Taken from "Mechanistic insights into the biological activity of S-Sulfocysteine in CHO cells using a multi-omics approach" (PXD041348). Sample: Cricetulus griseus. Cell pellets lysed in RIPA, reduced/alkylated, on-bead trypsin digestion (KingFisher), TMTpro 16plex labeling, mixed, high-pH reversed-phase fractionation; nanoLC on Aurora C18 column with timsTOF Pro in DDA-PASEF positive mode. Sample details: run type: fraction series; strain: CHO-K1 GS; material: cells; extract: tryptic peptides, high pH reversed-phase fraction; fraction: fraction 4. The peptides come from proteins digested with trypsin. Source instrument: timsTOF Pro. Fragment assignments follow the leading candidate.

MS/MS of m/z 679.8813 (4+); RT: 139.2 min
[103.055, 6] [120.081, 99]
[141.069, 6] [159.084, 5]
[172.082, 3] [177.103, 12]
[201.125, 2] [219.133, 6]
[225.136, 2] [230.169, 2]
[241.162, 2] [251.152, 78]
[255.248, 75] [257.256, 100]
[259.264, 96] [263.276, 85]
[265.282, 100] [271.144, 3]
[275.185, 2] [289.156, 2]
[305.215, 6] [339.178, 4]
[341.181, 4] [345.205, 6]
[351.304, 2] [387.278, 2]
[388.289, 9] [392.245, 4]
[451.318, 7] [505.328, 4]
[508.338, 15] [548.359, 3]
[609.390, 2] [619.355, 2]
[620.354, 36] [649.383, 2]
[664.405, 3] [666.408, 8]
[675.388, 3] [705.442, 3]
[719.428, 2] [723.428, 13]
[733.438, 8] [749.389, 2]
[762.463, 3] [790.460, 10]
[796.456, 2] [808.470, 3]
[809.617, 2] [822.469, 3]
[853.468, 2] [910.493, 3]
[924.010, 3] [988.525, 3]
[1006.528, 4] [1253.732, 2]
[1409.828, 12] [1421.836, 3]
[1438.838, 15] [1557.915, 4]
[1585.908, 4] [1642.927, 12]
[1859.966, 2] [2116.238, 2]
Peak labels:
451.318: y1 +K[TMTpro]
508.338: y2 +G
609.390: y3 +T
666.408: y4 +G
723.428: y5 +G
392.245: b1 +[TMTpro]-S
505.328: b2 +L
620.354: b3 +D
733.438: b4 +L
790.460: b5 +G
1006.528: b7 +TD
1438.838: b8 +K[TMTpro]
1585.908: b9 +F
1642.927: b10 +G
924.010: b12²⁺ +FG
649.383: y4-NH3
853.468: y6-NH3
910.493: y7-NH3
988.525: b7-H2O
705.442: a4
762.463: a5
1557.915: a9
120.081: imm. F
305.215: cleaved tag
Peptide call: [TMTpro]-SLDLGTDK[TMTpro]FGFGFGGTGK[TMTpro]
Probability: 0.99
Precursor mass error: -3.4 ppm
Bond coverage: 15 of 17
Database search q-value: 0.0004
Neutral mass: 2715.496 Da
Peptide ends: one end was not made by the enzyme
Order taken from the database: T6-D7, F11-G12